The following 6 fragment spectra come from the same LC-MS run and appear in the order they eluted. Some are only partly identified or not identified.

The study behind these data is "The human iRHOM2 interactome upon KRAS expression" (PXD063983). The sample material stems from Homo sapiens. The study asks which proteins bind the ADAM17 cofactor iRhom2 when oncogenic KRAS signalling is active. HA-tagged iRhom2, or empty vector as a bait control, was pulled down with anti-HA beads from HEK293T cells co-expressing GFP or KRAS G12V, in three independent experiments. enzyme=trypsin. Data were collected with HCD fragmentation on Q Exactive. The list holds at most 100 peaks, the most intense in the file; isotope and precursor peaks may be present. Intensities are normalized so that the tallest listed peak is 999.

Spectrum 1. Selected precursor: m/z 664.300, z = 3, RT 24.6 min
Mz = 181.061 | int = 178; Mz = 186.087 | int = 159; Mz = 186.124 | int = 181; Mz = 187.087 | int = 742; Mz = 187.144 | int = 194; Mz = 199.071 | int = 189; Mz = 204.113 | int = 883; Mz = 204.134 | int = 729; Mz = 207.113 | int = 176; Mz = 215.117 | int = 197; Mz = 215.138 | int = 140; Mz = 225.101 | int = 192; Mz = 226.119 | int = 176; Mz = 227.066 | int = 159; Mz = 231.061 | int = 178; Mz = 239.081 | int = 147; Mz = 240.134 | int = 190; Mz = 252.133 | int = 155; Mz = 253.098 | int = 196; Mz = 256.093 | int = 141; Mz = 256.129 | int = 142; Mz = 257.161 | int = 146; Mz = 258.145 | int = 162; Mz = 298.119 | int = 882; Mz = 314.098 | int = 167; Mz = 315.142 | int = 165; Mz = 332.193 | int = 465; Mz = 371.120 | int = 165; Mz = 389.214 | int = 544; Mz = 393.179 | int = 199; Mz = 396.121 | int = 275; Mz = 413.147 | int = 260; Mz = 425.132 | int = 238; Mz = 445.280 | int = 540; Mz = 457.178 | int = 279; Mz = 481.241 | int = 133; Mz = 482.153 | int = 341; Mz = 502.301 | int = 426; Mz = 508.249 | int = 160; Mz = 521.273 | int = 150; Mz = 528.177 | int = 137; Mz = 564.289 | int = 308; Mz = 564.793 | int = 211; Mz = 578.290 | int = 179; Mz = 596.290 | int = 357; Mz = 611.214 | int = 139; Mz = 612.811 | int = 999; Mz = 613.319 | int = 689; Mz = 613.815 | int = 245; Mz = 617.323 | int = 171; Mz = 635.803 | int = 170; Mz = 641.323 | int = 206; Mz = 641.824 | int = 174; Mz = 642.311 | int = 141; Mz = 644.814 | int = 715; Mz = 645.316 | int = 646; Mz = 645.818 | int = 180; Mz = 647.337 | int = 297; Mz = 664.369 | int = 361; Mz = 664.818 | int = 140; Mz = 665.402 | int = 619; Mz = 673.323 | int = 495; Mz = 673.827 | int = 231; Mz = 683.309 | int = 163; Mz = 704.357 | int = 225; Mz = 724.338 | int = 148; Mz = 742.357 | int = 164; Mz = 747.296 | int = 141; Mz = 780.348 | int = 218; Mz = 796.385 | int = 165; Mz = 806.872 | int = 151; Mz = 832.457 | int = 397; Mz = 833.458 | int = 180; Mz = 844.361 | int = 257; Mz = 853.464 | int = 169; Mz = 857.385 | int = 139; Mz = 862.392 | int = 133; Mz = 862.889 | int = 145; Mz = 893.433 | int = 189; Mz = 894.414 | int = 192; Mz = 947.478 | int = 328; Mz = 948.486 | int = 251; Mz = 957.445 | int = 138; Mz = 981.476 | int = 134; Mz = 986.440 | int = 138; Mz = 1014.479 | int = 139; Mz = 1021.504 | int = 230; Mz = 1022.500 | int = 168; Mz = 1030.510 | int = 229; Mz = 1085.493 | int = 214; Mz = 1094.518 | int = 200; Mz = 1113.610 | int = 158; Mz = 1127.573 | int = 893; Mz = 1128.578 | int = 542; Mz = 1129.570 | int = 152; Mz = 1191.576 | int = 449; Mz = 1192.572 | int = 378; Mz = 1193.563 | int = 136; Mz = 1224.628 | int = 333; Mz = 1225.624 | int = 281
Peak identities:
252.133,int GPP
256.129,int TGP
257.161,y2-H2O
258.145,y2-NH3
298.119,b2-NH3
315.142,b2
332.193,y3
413.147,b3-NH3
445.280,y4
457.178,int PPM(+15.99)D
528.177,b4-NH3
564.289,y10-CH4SO++
564.793,y10-CH4SO++ iso1
596.290,y10++
612.811,y11-CH4SO++
617.323,y5
635.803,y11-H2O++
641.323,y12-CH4SO++
641.824,y12-CH4SO++ iso1
644.814,y11++
645.316,y11++ iso1
645.818,y11++ iso2
673.323,y12++
673.827,y12++ iso1
704.357,y6
747.296,int PM(+15.99)DKSD(+57.02)
832.457,y7
833.458,y7 iso1
947.478,y8
948.486,y8 iso1
1030.510,y9-CH4SO
1094.518,y9
1127.573,y10-CH4SO
1128.578,y10-CH4SO iso1
1191.576,y10
1192.572,y10 iso1
1224.628,y11-CH4SO
1225.624,y11-CH4SO iso1
Peptide: WQDDTGPPM(+15.99)DKSD(+57.02)LGQK (tentative, 50%); alternatively WQDDTGPPM(+15.99)DK(+57.02)SDLGQK (doubtful, 20%)

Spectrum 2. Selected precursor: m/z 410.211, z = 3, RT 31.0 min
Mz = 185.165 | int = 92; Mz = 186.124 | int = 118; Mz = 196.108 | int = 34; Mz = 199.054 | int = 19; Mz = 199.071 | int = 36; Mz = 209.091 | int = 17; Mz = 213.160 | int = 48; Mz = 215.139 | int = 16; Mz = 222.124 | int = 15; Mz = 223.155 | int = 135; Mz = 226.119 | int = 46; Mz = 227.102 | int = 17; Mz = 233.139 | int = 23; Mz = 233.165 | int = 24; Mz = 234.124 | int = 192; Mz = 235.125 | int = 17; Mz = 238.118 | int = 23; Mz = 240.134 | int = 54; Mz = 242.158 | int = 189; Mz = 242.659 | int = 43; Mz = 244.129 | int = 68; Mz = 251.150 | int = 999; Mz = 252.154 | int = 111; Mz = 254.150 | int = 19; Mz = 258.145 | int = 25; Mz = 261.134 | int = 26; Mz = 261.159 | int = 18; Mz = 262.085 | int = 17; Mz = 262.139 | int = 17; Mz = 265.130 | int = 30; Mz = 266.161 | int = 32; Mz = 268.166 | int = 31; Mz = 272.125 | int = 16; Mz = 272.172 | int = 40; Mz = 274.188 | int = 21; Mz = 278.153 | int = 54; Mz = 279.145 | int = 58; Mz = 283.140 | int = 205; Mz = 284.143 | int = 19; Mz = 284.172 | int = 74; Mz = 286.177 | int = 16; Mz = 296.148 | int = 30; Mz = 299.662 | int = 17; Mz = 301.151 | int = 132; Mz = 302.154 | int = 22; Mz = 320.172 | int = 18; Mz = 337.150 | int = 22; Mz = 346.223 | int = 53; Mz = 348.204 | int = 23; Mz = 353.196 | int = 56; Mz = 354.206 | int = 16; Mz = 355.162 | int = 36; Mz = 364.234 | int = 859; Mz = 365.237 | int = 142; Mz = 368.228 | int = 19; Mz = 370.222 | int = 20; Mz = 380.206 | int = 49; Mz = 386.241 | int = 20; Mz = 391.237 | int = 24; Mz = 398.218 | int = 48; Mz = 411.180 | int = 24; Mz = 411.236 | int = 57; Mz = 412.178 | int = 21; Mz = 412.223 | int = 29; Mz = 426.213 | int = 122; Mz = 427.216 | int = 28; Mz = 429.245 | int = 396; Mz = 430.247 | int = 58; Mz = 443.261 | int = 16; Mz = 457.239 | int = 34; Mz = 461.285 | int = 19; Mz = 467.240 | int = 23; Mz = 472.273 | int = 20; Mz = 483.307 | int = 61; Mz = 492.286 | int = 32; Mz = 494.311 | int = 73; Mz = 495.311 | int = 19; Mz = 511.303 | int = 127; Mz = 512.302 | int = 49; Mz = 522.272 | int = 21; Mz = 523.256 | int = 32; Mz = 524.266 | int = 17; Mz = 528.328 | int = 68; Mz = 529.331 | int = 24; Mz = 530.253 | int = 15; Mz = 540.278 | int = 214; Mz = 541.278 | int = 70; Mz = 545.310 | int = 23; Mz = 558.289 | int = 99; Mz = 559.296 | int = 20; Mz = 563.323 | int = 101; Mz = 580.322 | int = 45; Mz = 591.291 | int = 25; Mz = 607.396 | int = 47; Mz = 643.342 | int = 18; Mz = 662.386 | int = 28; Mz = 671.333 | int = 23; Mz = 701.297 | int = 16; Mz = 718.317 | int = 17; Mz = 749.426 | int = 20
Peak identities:
186.124,y2-H2O
223.155,a2
226.119,int KD(-18.01)
233.139,b2-H2O
233.165,int LF-CO
240.134,int EK-H2O
251.150,b2
252.154,b2 iso1
258.145,int EK
261.159,int LF
283.140,y3-H2O
284.143,y3-H2O iso1
301.151,y3
302.154,y3 iso1
337.150,int EKD(-18.01)-H2O
346.223,b3-H2O
355.162,int EKD(-18.01)
364.234,b3
365.237,b3 iso1
398.218,int HLF
411.236,y4-H2O
412.223,y4-NH3
429.245,y4
430.247,y4 iso1
483.307,a4
511.303,b4
512.302,b4 iso1
540.278,y5-H2O
541.278,y5-H2O iso1
558.289,y5
559.296,y5 iso1
643.342,a5
671.333,b5
701.297,y6-NH3
718.317,y6
Peptide: LHLFC(+57.02)EKD(-18.01)GK (tentative, 50%)

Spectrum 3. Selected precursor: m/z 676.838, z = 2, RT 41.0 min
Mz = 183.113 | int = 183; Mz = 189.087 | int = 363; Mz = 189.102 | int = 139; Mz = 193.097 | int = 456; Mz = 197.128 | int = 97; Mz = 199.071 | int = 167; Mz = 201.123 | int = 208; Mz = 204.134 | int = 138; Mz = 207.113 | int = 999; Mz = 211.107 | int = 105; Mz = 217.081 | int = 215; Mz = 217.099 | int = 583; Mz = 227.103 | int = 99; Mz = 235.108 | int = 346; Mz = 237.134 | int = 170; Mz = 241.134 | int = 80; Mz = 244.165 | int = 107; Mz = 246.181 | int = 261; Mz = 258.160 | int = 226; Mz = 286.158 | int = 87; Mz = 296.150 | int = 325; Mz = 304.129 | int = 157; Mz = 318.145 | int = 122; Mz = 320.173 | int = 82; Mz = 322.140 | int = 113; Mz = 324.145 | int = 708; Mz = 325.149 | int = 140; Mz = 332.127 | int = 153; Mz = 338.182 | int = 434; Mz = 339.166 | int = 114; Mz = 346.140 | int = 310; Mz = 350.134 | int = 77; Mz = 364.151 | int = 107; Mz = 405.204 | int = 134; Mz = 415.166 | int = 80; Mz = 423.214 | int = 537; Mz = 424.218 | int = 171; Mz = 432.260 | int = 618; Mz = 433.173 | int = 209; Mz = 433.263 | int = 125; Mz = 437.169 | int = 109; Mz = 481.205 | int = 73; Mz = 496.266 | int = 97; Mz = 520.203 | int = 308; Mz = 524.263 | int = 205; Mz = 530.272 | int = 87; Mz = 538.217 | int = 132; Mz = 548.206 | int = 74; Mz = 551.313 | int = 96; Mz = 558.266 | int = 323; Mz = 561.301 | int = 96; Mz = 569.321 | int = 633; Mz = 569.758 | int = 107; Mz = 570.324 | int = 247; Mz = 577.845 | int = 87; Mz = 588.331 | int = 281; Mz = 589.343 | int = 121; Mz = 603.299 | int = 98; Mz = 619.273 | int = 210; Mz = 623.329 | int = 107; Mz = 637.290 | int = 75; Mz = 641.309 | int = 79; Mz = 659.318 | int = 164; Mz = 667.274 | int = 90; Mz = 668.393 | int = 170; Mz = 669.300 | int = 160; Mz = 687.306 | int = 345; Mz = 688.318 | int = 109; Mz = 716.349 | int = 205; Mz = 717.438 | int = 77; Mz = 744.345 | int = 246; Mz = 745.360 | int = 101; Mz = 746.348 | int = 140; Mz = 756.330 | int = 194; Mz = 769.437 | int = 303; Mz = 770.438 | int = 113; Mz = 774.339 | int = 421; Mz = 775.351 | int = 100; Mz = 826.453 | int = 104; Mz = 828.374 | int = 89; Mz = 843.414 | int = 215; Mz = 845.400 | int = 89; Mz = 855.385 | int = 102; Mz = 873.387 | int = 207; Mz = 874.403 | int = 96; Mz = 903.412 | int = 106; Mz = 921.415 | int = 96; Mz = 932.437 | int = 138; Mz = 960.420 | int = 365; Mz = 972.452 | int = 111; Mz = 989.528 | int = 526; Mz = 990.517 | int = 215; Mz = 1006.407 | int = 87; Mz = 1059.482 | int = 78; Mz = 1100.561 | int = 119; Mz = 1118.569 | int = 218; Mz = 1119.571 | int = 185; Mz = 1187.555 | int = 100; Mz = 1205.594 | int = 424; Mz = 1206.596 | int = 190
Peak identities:
207.113,a2
217.099,b2-H2O
235.108,b2
346.140,b3-H2O
364.151,b3
432.260,y3
433.263,y3 iso1
561.301,y4
903.412,b8-H2O
921.415,b8
989.528,y8
1100.561,y9-H2O
1118.569,y9
1119.571,y9 iso1
Peptide: AYEILSN(+0.98)EEKR (leaning, 75%)

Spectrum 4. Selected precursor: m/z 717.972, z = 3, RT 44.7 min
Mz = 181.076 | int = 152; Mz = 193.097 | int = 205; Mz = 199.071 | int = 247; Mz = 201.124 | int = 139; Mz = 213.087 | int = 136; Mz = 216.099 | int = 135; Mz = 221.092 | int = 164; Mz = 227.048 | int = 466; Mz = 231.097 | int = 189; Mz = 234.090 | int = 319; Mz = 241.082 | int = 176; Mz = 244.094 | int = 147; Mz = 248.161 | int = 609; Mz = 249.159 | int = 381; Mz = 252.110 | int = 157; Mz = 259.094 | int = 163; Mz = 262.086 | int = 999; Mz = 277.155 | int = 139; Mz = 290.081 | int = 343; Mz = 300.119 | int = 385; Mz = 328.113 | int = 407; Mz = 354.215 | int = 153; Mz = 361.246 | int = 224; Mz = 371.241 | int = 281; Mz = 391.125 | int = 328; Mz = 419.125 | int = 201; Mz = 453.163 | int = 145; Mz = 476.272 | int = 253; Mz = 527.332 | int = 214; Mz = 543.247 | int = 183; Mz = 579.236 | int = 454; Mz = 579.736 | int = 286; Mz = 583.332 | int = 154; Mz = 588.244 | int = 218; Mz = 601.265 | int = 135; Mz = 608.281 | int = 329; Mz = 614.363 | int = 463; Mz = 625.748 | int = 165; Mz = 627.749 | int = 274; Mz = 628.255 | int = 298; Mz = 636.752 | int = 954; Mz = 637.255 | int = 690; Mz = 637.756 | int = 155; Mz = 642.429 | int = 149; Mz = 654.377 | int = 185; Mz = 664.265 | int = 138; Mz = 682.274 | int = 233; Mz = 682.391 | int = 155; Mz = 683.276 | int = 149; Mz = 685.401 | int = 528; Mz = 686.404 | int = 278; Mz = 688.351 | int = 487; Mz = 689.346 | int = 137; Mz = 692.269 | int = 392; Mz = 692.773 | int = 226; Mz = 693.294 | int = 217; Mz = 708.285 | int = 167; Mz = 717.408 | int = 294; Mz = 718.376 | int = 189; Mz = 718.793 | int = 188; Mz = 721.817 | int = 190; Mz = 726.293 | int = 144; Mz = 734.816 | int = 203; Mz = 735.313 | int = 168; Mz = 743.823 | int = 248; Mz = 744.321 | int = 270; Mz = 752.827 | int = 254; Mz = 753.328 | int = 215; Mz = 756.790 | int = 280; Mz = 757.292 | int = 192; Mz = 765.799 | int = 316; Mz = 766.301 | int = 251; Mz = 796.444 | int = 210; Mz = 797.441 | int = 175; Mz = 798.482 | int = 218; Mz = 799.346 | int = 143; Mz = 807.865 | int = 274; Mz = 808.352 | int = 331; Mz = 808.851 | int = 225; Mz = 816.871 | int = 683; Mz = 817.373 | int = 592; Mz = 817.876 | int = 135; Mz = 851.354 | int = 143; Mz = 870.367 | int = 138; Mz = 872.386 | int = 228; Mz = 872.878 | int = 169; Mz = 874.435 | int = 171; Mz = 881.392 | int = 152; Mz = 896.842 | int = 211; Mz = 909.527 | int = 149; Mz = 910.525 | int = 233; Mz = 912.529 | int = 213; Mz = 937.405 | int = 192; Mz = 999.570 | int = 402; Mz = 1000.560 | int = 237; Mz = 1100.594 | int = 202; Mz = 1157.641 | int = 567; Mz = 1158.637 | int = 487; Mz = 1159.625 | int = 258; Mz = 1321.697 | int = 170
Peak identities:
216.099,int SGA
234.090,a2
248.161,y2
262.086,b2
361.246,y3
391.125,b3
419.125,int C(+57.02)EE
476.272,y4
608.281,y10-H2O++
708.285,y6-H2O
726.293,y6
807.865,y15-H2O++
808.352,y15-NH3++
808.851,y15-NH3++ iso1
816.871,y15++
817.373,y15++ iso1
817.876,y15++ iso2
872.386,y16-H2O++
881.392,y16++
937.405,y17-NH3++
Peptide: TC(+57.02)EEPASSGAHIWPDDITK and a calcium ion in place of two protons (+37.947 Da), position not fixed by the fragments (tentative, 40%)

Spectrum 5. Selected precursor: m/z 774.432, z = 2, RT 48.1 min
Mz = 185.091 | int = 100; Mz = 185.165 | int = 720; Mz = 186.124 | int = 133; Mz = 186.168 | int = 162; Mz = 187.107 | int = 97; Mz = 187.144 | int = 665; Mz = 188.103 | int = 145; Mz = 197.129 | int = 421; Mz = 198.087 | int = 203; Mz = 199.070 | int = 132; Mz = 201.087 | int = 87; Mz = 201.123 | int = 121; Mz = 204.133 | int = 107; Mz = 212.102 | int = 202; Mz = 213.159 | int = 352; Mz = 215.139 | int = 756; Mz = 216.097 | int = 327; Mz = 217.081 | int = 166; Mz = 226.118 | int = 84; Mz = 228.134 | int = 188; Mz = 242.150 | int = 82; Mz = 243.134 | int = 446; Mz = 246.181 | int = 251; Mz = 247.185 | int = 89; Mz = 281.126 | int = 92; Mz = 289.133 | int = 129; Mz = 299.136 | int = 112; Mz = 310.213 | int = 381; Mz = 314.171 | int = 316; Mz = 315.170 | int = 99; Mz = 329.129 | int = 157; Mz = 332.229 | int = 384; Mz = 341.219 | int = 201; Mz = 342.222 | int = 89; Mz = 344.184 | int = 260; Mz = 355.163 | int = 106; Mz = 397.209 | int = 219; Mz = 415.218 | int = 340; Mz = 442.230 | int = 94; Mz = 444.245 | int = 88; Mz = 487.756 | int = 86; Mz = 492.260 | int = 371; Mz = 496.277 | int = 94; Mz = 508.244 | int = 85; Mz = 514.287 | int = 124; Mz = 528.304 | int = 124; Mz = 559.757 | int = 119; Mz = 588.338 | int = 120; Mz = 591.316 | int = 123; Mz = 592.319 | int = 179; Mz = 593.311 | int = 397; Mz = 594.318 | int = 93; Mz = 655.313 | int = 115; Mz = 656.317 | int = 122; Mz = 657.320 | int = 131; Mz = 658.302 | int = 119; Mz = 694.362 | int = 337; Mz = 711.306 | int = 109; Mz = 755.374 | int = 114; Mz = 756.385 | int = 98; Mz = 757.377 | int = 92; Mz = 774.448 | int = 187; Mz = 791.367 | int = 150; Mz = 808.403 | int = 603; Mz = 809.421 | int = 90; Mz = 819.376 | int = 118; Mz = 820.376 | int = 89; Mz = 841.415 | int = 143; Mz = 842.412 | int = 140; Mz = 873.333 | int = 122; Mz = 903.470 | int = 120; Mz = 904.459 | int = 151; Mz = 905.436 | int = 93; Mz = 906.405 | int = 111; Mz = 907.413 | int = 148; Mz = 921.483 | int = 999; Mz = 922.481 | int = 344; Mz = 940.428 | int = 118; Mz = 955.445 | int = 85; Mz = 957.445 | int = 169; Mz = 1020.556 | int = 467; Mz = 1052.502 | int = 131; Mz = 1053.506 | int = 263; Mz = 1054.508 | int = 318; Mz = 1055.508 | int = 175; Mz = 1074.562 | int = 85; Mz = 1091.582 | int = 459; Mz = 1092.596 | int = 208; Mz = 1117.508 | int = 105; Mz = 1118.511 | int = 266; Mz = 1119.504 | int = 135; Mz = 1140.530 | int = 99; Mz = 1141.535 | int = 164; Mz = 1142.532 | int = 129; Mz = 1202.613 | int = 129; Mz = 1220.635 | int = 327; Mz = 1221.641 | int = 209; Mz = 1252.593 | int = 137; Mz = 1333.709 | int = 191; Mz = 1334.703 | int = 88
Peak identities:
185.165,int VL-CO
186.124,y1-H2O
186.168,int VL-CO iso1
187.107,y1-NH3
187.144,a2
188.103,int NT-CO
197.129,b2-H2O
198.087,int NT-H2O
201.087,int EA
204.133,y1
213.159,int VL
215.139,b2
216.097,int NT
228.134,int LN
243.134,int LE
289.133,int C(+57.02)K
310.213,b3-H2O
314.171,int LEA
332.229,y2
344.184,int TLE
415.218,int TLEA
492.260,y3
528.304,b5
593.311,y4
594.318,y4 iso1
694.362,y5
791.367,y6-NH3
808.403,y6
903.470,y7-H2O
904.459,y7-NH3
921.483,y7
922.481,y7 iso1
1020.556,y8
1074.562,y9-NH3
1091.582,y9
1202.613,y10-H2O
1220.635,y10
1221.641,y10 iso1
1333.709,y11
1334.703,y11 iso1
Peptide: ITLEAVLNTTC(+57.02)KK(+57.02) (leaning, 75%)

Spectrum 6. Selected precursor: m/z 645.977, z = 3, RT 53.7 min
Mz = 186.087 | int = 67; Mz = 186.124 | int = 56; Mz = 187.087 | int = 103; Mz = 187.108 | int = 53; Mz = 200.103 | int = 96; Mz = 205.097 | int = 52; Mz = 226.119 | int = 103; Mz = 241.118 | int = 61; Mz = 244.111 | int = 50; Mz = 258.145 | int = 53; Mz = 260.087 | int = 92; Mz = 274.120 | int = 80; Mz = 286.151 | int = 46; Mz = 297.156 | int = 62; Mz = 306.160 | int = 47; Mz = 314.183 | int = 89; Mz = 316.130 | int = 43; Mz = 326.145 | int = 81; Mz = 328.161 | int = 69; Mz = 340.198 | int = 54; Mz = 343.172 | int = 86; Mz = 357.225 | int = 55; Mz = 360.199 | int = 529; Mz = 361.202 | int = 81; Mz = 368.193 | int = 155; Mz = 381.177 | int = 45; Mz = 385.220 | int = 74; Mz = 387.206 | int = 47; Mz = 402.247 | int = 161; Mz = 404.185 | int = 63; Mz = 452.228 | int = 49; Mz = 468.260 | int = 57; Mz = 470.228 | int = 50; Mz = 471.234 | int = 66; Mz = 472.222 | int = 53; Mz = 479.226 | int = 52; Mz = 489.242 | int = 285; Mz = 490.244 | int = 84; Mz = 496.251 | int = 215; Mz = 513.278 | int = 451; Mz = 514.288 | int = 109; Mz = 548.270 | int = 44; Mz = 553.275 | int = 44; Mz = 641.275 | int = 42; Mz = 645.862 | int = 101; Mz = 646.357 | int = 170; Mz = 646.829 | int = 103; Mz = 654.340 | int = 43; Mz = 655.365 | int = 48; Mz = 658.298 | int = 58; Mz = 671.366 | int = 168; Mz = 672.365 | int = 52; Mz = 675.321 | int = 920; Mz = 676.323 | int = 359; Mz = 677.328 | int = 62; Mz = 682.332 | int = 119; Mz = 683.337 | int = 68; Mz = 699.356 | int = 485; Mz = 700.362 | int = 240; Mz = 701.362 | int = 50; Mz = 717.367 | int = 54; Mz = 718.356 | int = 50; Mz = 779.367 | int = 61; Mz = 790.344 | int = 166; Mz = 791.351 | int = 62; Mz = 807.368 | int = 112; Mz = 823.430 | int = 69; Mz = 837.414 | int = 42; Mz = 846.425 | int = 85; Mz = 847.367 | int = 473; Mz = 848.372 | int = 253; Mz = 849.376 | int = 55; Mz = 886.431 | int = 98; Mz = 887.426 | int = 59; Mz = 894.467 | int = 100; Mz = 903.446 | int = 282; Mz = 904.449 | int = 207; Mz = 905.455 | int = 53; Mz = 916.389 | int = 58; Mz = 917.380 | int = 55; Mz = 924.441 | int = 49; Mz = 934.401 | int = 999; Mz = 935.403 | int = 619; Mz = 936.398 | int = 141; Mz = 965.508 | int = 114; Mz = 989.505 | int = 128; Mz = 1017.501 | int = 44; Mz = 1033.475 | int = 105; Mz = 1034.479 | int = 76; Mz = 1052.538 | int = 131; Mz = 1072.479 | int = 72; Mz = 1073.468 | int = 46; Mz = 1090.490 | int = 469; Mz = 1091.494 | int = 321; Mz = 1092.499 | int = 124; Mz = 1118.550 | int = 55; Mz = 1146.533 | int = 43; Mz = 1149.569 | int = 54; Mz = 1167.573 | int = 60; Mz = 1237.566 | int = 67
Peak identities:
186.087,int GQ
186.124,b1
187.108,int VS
200.103,int AQ
205.097,int FG
226.119,b2-NH3
260.087,int SGD
286.151,y2-NH3
297.156,b3-NH3
314.183,b3
316.130,int WE
328.161,int GAAQ
343.172,y3-NH3
357.225,a4
360.199,y3
361.202,y3 iso1
368.193,b4-NH3
385.220,b4
452.228,b8++
471.234,y4-H2O
489.242,y4
490.244,int WFGV
496.251,b5-NH3
513.278,b5
658.298,y5-NH3
671.366,a6
672.365,a6 iso1
675.321,y5
676.323,y5 iso1
677.328,y5 iso2
682.332,b6-NH3
683.337,b6-NH3 iso1
699.356,b6
700.362,b6 iso1
701.362,b6 iso2
790.344,y6
791.351,y6 iso1
846.425,b7
847.367,y7
848.372,y7 iso1
849.376,y7 iso2
903.446,b8
904.449,b8 iso1
905.455,b8 iso2
916.389,y8-H2O
917.380,y8-NH3
934.401,y8
935.403,y8 iso1
936.398,y8 iso2
1033.475,y9
1034.479,y9 iso1
1072.479,y10-H2O
1073.468,y10-NH3
1090.490,y10
1091.494,y10 iso1
1092.499,y10 iso2
1237.566,y11
Peptide: (+57.02)-KGAAQWFGVSGDWEGQR (leaning, 65%); alternatively K(+57.02)GAAQWFGVSGDWEGQR (doubtful, 10%)